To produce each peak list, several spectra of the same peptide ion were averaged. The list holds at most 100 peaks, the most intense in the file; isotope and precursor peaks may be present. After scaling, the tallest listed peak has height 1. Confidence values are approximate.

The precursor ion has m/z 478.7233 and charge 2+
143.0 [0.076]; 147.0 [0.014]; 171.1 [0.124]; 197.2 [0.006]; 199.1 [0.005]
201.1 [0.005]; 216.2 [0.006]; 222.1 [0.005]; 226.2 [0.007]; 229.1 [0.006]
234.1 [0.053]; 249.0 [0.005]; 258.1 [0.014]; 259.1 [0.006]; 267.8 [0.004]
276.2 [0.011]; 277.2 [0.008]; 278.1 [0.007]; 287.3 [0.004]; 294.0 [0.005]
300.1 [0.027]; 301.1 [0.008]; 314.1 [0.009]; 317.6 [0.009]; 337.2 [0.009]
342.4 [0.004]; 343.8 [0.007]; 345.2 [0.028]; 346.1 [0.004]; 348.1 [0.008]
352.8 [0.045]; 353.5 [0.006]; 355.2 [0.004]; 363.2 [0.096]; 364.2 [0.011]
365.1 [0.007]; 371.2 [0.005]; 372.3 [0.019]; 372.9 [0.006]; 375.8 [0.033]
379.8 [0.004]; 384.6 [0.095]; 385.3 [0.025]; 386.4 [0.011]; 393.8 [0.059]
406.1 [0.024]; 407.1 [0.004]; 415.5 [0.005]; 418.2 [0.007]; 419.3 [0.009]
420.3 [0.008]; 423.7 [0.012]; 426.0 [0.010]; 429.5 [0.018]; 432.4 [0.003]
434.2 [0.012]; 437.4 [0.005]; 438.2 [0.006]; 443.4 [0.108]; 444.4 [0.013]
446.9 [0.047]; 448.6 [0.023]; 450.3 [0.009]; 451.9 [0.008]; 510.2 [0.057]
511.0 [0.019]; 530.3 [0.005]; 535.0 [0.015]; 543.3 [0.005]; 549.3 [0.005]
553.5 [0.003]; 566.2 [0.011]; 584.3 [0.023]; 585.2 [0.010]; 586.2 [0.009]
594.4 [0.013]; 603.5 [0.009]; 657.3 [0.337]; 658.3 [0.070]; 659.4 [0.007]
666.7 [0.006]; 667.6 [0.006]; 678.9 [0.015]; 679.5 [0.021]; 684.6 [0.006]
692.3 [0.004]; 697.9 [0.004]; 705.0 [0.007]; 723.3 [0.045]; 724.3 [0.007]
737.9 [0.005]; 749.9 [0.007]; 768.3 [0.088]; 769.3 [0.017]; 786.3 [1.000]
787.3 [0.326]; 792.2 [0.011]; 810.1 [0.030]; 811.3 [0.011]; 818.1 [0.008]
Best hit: AVEFM[Oxidation]ESK
Certainty: confident, 99%
Elemental formula: C41H65N9O15S
Calculated monoisotopic mass: 955.4321 Da
Intensity explained: 76%
Residues the ladder does not order: S7-K8
Annotated peaks: 143.0 (a2), 171.1 (b2), 234.1 (y2), 300.1 (b3), 345.2 (y3-18), 363.2 (y3), 364.2 (y3 M+1), 384.6 (y6-18^2), 393.8 (y6^2), 443.4 (y7^2), 510.2 (y4), 657.3 (y5), 658.3 (y5 M+1), 723.3 (b6), 724.3 (b6 M+1), 768.3 (y6-18), 769.3 (y6-18 M+1), 786.3 (y6), 787.3 (y6 M+1)

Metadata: Sample organism: Schizosaccharomyces pombe. The experiment used CID for fragmentation. Expect fragment mass errors of up to 0.5 m/z.